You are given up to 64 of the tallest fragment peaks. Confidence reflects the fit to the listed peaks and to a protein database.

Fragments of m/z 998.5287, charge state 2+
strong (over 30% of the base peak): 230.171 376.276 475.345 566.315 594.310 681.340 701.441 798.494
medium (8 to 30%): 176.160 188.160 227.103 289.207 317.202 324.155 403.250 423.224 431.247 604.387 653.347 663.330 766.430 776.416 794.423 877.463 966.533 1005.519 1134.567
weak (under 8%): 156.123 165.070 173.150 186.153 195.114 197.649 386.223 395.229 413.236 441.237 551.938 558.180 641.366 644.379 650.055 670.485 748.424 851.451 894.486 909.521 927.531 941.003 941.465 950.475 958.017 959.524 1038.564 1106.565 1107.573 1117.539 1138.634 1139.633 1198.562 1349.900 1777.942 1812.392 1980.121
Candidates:
1. [TMT6plex]-SNYSIM[Oxidation]QEPPEVK[TMT6plex]: 99%
PTMs: a TMT 6/10/11-plex tag on the N-terminus, oxidation on M6 and a TMT 6/10/11-plex tag on K13
Molecular formula: C82[13C]8H144N18[15N]2O28S
Calculated mass: 1995.0389 Da
Precursor error: +2.0 ppm
Share of listed intensity explained: 88%
Bonds covered: 12 of 12
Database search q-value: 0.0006
Precursor neutral mass: 1995.043 Da
Stretches of unproven order: none
Explained peaks: 195.114 [internal-PP]; 227.103 [internal-EP]; 230.171 [tag ion]; 289.207 [a1]; 317.202 [b1]; 324.155 [internal-EPP]; 376.276 [y1]; 403.250 [a2]; 413.236 [b2-H2O]; 423.224 [internal-PPEV]; 431.247 [b2]; 475.345 [y2]; 566.315 [a3]; 594.310 [b3]; 604.387 [y3]; 653.347 [a4]; 663.330 [b4-H2O]; 681.340 [b4]; 701.441 [y4]; 766.430 [a5]; 776.416 [b5-H2O]; 794.423 [b5]; 798.494 [y5]; 877.463 [b6-CH4SO]; 909.521 [y6-H2O]; 927.531 [y6]; 941.465 [b6]; 966.533 [prec-CH4SO²⁺]; 1005.519 [b7-CH4SO]; 1038.564 [y7-NH3]; 1134.567 [b8-CH4SO]; 1138.634 [y8-CH4SO]; 1139.633 [y8-CH4SO M+1]; 1198.562 [b8]

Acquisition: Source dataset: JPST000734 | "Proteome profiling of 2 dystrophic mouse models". Sample: Mus musculus. Sample details: strain: C57BL/6 background; material: tibialis anterior muscle; health: mixed: healthy and Duchenne muscular dystrophy models; time: 80 weeks of age; multiplexed genotypes: wild type, mdx, mdx52 (3 mice each); fraction: IEF fraction 57. Digested with trypsin. Instrument: Q Exactive, HCD.